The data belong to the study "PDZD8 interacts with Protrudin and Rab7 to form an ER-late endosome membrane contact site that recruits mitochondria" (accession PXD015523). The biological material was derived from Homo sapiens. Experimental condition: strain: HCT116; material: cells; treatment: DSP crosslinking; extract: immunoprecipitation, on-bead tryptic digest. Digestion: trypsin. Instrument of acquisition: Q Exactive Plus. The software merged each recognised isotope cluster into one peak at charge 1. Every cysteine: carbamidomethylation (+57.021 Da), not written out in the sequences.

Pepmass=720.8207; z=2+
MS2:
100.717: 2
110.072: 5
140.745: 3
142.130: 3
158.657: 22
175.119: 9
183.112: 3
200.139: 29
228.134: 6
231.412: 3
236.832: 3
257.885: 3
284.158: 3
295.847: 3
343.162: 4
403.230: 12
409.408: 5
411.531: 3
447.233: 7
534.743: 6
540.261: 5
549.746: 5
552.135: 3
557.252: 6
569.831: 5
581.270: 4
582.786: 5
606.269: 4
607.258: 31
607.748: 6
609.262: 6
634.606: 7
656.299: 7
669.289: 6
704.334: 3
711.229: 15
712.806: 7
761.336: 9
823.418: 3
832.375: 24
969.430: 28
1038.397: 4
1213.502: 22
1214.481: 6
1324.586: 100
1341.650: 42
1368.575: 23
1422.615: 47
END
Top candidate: NIDEHANEDVER
Confidence in the match: 0.99
Alternatives: none in contention
Chemical formula: C57H89N19O25; Theoretical neutral mass: 1439.6277 Da; Error: -0.6 ppm; Intensity explained: 35%; Backbone bonds with an ion: 7 of 11; Taxon: Homo sapiens; Measured neutral mass: 1439.627 Da
Peak identities: 110.072 -> imm. H; 175.119 -> y1; 200.139 -> a2; 228.134 -> b2; 343.162 -> b3; 403.230 -> y3; 549.746 -> y9++; 581.270 -> a5; 607.258 -> y10++; 609.262 -> b5; 761.336 -> y6; 832.375 -> y7; 969.430 -> y8; 1038.397 -> b9; 1213.502 -> y10